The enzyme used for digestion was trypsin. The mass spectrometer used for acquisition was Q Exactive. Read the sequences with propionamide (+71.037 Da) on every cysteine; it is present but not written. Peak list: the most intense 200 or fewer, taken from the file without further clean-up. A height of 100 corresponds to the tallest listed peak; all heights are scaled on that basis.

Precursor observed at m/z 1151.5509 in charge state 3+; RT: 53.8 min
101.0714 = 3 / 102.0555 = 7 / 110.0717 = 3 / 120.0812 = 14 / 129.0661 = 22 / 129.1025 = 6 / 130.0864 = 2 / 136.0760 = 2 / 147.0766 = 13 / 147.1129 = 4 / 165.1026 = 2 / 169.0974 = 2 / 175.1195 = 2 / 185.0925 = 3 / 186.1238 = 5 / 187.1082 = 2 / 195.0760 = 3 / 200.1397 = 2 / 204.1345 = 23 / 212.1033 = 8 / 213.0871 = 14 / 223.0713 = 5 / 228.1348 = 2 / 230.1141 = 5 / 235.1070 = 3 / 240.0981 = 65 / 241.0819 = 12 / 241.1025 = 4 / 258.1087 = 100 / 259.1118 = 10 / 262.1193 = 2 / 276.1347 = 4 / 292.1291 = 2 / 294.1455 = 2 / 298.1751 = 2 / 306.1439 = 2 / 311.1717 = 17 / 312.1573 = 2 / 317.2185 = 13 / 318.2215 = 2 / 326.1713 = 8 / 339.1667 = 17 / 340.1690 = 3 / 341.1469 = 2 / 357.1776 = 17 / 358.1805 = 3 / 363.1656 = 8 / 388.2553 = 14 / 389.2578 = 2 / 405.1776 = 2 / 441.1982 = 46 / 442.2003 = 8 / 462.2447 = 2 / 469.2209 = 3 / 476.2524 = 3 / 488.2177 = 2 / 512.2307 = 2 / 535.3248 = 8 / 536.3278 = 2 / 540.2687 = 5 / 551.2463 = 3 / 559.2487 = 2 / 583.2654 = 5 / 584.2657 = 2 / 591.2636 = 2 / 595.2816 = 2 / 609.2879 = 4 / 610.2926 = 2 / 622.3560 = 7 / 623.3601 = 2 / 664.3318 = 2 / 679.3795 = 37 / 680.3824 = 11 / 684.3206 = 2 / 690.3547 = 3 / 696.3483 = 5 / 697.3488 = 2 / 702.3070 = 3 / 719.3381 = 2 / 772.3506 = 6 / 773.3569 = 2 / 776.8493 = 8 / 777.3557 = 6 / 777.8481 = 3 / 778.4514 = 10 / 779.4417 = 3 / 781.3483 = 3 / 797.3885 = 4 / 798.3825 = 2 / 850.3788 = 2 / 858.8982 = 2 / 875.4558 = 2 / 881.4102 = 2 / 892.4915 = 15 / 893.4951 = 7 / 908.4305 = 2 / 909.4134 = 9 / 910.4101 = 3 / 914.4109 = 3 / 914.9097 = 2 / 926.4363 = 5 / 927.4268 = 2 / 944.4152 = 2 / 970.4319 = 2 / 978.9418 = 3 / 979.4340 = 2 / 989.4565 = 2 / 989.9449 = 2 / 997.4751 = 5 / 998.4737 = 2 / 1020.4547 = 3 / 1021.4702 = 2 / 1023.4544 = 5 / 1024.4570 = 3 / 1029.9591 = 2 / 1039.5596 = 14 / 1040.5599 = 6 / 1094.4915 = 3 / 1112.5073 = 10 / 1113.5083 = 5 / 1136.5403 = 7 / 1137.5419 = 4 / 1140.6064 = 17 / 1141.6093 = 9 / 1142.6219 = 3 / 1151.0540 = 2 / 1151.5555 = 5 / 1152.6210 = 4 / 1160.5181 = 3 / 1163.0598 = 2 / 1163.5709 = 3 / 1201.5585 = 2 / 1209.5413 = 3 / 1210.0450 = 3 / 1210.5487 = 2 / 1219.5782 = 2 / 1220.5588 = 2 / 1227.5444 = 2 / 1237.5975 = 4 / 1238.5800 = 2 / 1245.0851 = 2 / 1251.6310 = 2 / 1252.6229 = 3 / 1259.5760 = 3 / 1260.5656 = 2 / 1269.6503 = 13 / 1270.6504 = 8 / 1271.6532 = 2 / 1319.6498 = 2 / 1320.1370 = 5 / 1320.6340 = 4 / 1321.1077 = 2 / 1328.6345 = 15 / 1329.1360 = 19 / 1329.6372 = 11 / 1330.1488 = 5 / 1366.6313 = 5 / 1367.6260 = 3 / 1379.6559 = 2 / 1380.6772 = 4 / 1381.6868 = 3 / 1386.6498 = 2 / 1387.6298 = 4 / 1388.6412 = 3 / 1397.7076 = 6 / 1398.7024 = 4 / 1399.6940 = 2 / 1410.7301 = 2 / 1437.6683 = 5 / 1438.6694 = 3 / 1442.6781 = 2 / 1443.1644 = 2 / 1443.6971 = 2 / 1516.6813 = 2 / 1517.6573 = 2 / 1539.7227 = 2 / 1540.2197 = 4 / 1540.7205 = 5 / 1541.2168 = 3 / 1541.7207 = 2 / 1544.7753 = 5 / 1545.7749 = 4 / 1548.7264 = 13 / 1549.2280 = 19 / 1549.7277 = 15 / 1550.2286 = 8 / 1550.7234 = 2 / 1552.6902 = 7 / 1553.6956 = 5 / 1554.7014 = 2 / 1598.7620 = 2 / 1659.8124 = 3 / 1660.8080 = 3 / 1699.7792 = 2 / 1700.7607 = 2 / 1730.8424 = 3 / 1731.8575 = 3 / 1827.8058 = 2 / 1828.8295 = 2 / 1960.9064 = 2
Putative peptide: EQVPDLDPAYHNLTEADFQETFNVGSFAIGK
Assignment confidence: 99%
Other possibilities: n/a
Calculated mass: 3451.6208 Da | Precursor error: +2.9 ppm | Matched intensity: 71% | Bonds covered: 21 of 30 | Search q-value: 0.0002 | Observed mass: 3451.631 Da | Stretches of unproven order: E1-Q2, P4-D7, P8-Y10, H11-T14
Interpreted peaks:
imm Q 101.0714
a1 102.0555
imm H 110.0717
imm F 120.0812
y1-H2O 129.1025
y1-NH3 130.0864
imm Y 136.0760
y1 147.1129
internal PA 169.0974
internal PD-CO 185.0925
y2-H2O 186.1238
y2-NH3 187.1082
internal QV-CO 200.1397
y2 204.1345
internal PD 213.0871
internal QV 228.1348
a2 230.1141
internal AY 235.1070
b2-H2O 240.0981
b2-NH3 241.0819
b2-H2O iso1 241.1025
b2 258.1087
b2 iso1 259.1118
internal FN 262.1193
internal FQ 276.1347
internal GSF 292.1291
internal SFA 306.1439
internal VPD 312.1573
y3 317.2185
y3 iso1 318.2215
internal PDL 326.1713
b3-H2O 339.1667
b3-H2O iso1 340.1690
b3 357.1776
b3 iso1 358.1805
internal TFN 363.1656
y4 388.2553
y4 iso1 389.2578
internal FQE 405.1776
internal PDLD 441.1982
internal PDLD iso1 442.2003
internal PAYH 469.2209
y5 535.3248
y5 iso1 536.3278
b5-H2O 551.2463
internal PAYHN 583.2654
internal PAYHN iso1 584.2657
internal PDLDPA 609.2879
internal PDLDPA iso1 610.2926
y6 622.3560
y6 iso1 623.3601
b6-H2O 664.3318
y7 679.3795
y7 iso1 680.3824
y13-H2O²⁺ 690.3547
internal PAYHNL 696.3483
internal PAYHNL iso1 697.3488
y8 778.4514
b14²⁺ 797.3885
y9-NH3 875.4558
y9 892.4915
y9 iso1 893.4951
y10 1039.5596
y10 iso1 1040.5599
y11 1140.6064
y11 iso1 1141.6093
y11 iso2 1142.6219
p³⁺ 1151.5555
y21²⁺ 1163.0598
y21²⁺ iso1 1163.5709
y12-H2O 1251.6310
y12-NH3 1252.6229
y12 1269.6503
y12 iso1 1270.6504
y12 iso2 1271.6532
y24-NH3²⁺ 1320.1370
y24-NH3²⁺ iso1 1320.6340
y24²⁺ 1328.6345
y24²⁺ iso1 1329.1360
y24²⁺ iso2 1329.6372
y24²⁺ iso3 1330.1488
y13-NH3 1380.6772
y13-NH3 iso1 1381.6868
b24²⁺ 1387.6298
y13 1397.7076
y13 iso1 1398.7024
y13 iso2 1399.6940
y28-H2O²⁺ 1539.7227
y28-H2O²⁺ iso1 1540.2197
y28-H2O²⁺ iso2 1540.7205
y28-H2O²⁺ iso3 1541.2168
y14 1544.7753
y14 iso1 1545.7749
y28²⁺ 1548.7264
y28²⁺ iso1 1549.2280
y28²⁺ iso2 1549.7277
y28²⁺ iso3 1550.2286
y15 1659.8124
y15 iso1 1660.8080
y16 1730.8424
y16 iso1 1731.8575